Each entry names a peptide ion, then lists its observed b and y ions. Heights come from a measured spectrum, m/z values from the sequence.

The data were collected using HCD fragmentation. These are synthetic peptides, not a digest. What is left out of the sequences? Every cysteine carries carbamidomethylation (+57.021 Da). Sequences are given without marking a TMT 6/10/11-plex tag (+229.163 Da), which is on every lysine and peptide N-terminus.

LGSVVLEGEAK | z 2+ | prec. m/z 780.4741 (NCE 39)
Mz: 343.254 int: 0.88 assignment: b1
Mz: 376.276 int: 0.84 assignment: y1
Mz: 400.276 int: 0.44 assignment: b2
Mz: 447.313 int: 0.93 assignment: y2
Mz: 487.308 int: 1.00 assignment: b3
Mz: 576.355 int: 0.14 assignment: y3
Mz: 586.376 int: 0.98 assignment: b4
Mz: 633.377 int: 0.74 assignment: y4
Mz: 685.445 int: 0.79 assignment: b5
Mz: 762.419 int: 0.39 assignment: y5
Mz: 798.529 int: 0.38 assignment: b6
Mz: 875.504 int: 0.47 assignment: y6
Mz: 927.571 int: 0.34 assignment: b7
Mz: 974.572 int: 0.32 assignment: y7
Mz: 984.593 int: 0.11 assignment: b8
Mz: 1073.640 int: 0.09 assignment: y8
Mz: 1113.635 int: 0.21 assignment: b9
Mz: 1160.672 int: 0.07 assignment: y9
Mz: 1184.672 int: 0.08 assignment: b10
Mz: 1217.694 int: 0.26 assignment: y10

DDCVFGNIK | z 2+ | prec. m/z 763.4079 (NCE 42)
Mz: 345.197 int: 0.39 assignment: b1
Mz: 376.276 int: 0.62 assignment: y1
Mz: 460.224 int: 1.00 assignment: b2
Mz: 489.360 int: 0.18 assignment: y2
Mz: 603.403 int: 0.09 assignment: y3
Mz: 620.255 int: 0.69 assignment: b3
Mz: 660.424 int: 0.24 assignment: y4
Mz: 719.323 int: 0.30 assignment: b4
Mz: 807.493 int: 0.16 assignment: y5
Mz: 866.392 int: 0.14 assignment: b5
Mz: 906.561 int: 0.04 assignment: y6
Mz: 923.413 int: 0.12 assignment: b6
Mz: 1037.456 int: 0.20 assignment: b7
Mz: 1066.592 int: 0.05 assignment: y7
Mz: 1150.540 int: 0.02 assignment: b8
Mz: 1181.619 int: 0.02 assignment: y8

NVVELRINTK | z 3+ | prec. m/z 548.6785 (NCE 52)
Mz: 344.213 int: 1.00 assignment: b1
Mz: 376.276 int: 0.34 assignment: y1
Mz: 430.779 int: 0.01 assignment: y5++
Mz: 443.282 int: 0.92 assignment: b2
Mz: 470.793 int: 0.03 assignment: b6++
Mz: 477.323 int: 0.19 assignment: y2
Mz: 487.321 int: 0.06 assignment: y6++
Mz: 542.350 int: 0.39 assignment: b3
Mz: 591.366 int: 0.18 assignment: y3
Mz: 671.393 int: 0.35 assignment: b4
Mz: 704.450 int: 0.09 assignment: y4
Mz: 784.477 int: 0.08 assignment: b5

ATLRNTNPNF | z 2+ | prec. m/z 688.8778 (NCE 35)
Mz: 166.086 int: 0.10 assignment: y1
Mz: 280.129 int: 0.22 assignment: y2
Mz: 301.207 int: 0.29 assignment: b1
Mz: 377.182 int: 0.86 assignment: y3
Mz: 393.245 int: 0.13 assignment: b5++
Mz: 402.255 int: 0.21 assignment: b2
Mz: 443.769 int: 0.17 assignment: b6++
Mz: 491.225 int: 0.05 assignment: y4
Mz: 500.790 int: 0.89 assignment: b7++
Mz: 515.339 int: 0.19 assignment: b3
Mz: 549.317 int: 0.47 assignment: b8++
Mz: 606.338 int: 1.00 assignment: b9++
Mz: 671.440 int: 0.07 assignment: b4
Mz: 785.483 int: 0.03 assignment: b5
Mz: 862.417 int: 0.03 assignment: y7
Mz: 886.531 int: 0.09 assignment: b6
Mz: 975.501 int: 0.07 assignment: y8
Mz: 1000.574 int: 0.50 assignment: b7
Mz: 1076.548 int: 0.17 assignment: y9

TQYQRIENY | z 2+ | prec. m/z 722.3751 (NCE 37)
Mz: 182.081 int: 0.16 assignment: y1
Mz: 296.124 int: 0.18 assignment: y2
Mz: 331.218 int: 0.49 assignment: b1
Mz: 453.753 int: 0.69 assignment: b5++
Mz: 459.276 int: 1.00 assignment: b2
Mz: 510.295 int: 0.14 assignment: b6++
Mz: 574.817 int: 0.71 assignment: b7++
Mz: 622.340 int: 1.00 assignment: b3
Mz: 631.838 int: 0.55 assignment: b8++
Mz: 694.352 int: 0.18 assignment: y5
Mz: 750.398 int: 0.65 assignment: b4
Mz: 822.410 int: 0.31 assignment: y6
Mz: 906.500 int: 0.04 assignment: b5
Mz: 985.474 int: 0.45 assignment: y7
Mz: 1113.532 int: 0.51 assignment: y8
Mz: 1148.626 int: 0.06 assignment: b7

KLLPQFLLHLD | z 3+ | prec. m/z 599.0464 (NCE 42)
Mz: 247.129 int: 0.03 assignment: y2
Mz: 294.218 int: 0.09 assignment: b1++
Mz: 350.760 int: 0.16 assignment: b2++
Mz: 384.188 int: 0.09 assignment: y3
Mz: 407.302 int: 0.46 assignment: b3++
Mz: 455.828 int: 0.05 assignment: b4++
Mz: 519.857 int: 1.00 assignment: b5++
Mz: 587.428 int: 0.06 assignment: b1
Mz: 593.392 int: 0.63 assignment: b6++
Mz: 649.934 int: 0.19 assignment: b7++
Mz: 700.512 int: 0.06 assignment: b2
Mz: 706.476 int: 0.01 assignment: b8++
Mz: 813.596 int: 0.11 assignment: b3
Mz: 1038.708 int: 0.04 assignment: b5
Mz: 1185.776 int: 0.02 assignment: b6

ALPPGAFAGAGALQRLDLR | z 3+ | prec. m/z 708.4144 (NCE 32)
Mz: 175.119 int: 0.06 assignment: y1
Mz: 288.203 int: 1.00 assignment: y2
Mz: 301.207 int: 0.11 assignment: b1
Mz: 414.291 int: 0.27 assignment: b2
Mz: 665.418 int: 0.02 assignment: b5
Mz: 694.394 int: 0.02 assignment: y13++
Mz: 736.456 int: 0.05 assignment: b6
Mz: 806.950 int: 0.02 assignment: y16++
Mz: 855.476 int: 0.16 assignment: y17++
Mz: 883.524 int: 0.01 assignment: b7
Mz: 912.018 int: 0.03 assignment: y18++
Mz: 918.520 int: 0.57 assignment: b17++
Mz: 975.062 int: 0.02 assignment: b18++

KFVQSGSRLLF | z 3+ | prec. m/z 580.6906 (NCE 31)
Mz: 166.086 int: 0.26 assignment: y1
Mz: 279.170 int: 0.17 assignment: y2
Mz: 294.218 int: 0.31 assignment: b1++
Mz: 367.752 int: 0.57 assignment: b2++
Mz: 417.286 int: 1.00 assignment: b3++
Mz: 481.315 int: 0.66 assignment: b4++
Mz: 524.831 int: 0.29 assignment: b5++
Mz: 553.342 int: 0.26 assignment: b6++
Mz: 596.858 int: 0.26 assignment: b7++
Mz: 674.909 int: 0.10 assignment: b8++
Mz: 692.409 int: 0.21 assignment: y6
Mz: 779.441 int: 0.78 assignment: y7
Mz: 833.565 int: 0.07 assignment: b3
Mz: 907.500 int: 0.74 assignment: y8
Mz: 1006.568 int: 0.38 assignment: y9
Mz: 1153.636 int: 0.33 assignment: y10

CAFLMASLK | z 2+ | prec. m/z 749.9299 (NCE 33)
Mz: 376.276 int: 1.00 assignment: y1
Mz: 390.201 int: 0.65 assignment: b1
Mz: 461.238 int: 0.55 assignment: b2
Mz: 489.360 int: 0.29 assignment: y2
Mz: 576.392 int: 0.53 assignment: y3
Mz: 608.306 int: 0.71 assignment: b3
Mz: 647.429 int: 0.63 assignment: y4
Mz: 721.390 int: 0.77 assignment: b4
Mz: 778.469 int: 0.65 assignment: y5
Mz: 852.431 int: 0.40 assignment: b5
Mz: 891.553 int: 0.43 assignment: y6
Mz: 923.468 int: 0.35 assignment: b6
Mz: 1010.500 int: 0.24 assignment: b7
Mz: 1038.622 int: 0.35 assignment: y7
Mz: 1109.659 int: 0.31 assignment: y8
Mz: 1123.584 int: 0.11 assignment: b8

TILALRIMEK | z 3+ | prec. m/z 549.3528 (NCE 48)
Mz: 253.163 int: 0.30 assignment: y2++
Mz: 331.218 int: 0.58 assignment: b1
Mz: 376.276 int: 0.88 assignment: y1
Mz: 444.302 int: 0.88 assignment: b2
Mz: 449.308 int: 0.11 assignment: b6++
Mz: 453.276 int: 0.07 assignment: y5++
Mz: 505.318 int: 0.50 assignment: y2
Mz: 505.850 int: 0.04 assignment: b7++
Mz: 557.386 int: 0.88 assignment: b3
Mz: 601.878 int: 0.06 assignment: y8++
Mz: 628.423 int: 1.00 assignment: b4
Mz: 635.891 int: 0.05 assignment: b9++
Mz: 636.359 int: 0.53 assignment: y3
Mz: 658.420 int: 0.06 assignment: y9++
Mz: 741.507 int: 0.21 assignment: b5
Mz: 749.443 int: 0.29 assignment: y4

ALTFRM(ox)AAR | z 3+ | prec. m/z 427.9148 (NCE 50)
Mz: 175.119 int: 0.71 assignment: y1
Mz: 246.156 int: 0.13 assignment: y2
Mz: 301.207 int: 1.00 assignment: b1
Mz: 317.193 int: 0.24 assignment: y3
Mz: 384.203 int: 0.02 assignment: y6++
Mz: 409.758 int: 0.05 assignment: b5++
Mz: 414.291 int: 0.51 assignment: b2
Mz: 515.339 int: 0.28 assignment: b3
Mz: 662.407 int: 0.06 assignment: b4